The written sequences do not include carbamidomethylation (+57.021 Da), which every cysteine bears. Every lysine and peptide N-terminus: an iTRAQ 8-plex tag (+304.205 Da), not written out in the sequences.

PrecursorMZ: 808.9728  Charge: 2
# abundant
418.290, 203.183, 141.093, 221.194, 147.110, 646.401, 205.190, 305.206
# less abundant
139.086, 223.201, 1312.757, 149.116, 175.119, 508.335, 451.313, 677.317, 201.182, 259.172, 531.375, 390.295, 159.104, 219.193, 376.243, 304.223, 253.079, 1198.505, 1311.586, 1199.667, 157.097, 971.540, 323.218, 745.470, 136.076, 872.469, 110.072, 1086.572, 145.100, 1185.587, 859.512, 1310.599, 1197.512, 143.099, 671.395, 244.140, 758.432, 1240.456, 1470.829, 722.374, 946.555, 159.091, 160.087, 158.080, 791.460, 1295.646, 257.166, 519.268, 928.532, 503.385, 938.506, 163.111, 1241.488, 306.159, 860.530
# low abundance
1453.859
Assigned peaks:
451.313  y1
508.335  y2
671.395  y3
758.432  y4
872.469  y5
971.540  y6
1086.572  y7
418.290  b1
531.375  b2
646.401  b3
745.470  b4
859.512  b5
946.555  b6
928.532  b6-18
390.295  a1
503.385  a2
136.076  Imm-Y
Rank 1: LLDVNSYGK
Probability correct: 99%
Modifications: only the fixed ones; Chemical formula: C59[13C]14H121N17[15N]2O21; Monoisotopic mass: 1615.9395 Da; Mass error: -5.2 ppm; Matched intensity: 29%; Backbone bonds with an ion: 8 of 8; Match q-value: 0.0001; Protein: Gamma-interferon-inducible lysosomal thiol reductase (C7M84_018780, A0A423SGN1); Position in protein: 59-67; Precursor neutral mass: 1615.931 Da; Termini: one end was not made by the enzyme; Order taken from the database: none

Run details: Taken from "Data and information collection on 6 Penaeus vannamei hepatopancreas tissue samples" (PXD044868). Sample from Penaeus vannamei. Recorded for this sample: material: hepatopancreas; treatment: white spot syndrome virus infection; time: 12 h post infection. Peptides were generated by digestion with trypsin. Measured on Q Exactive HF.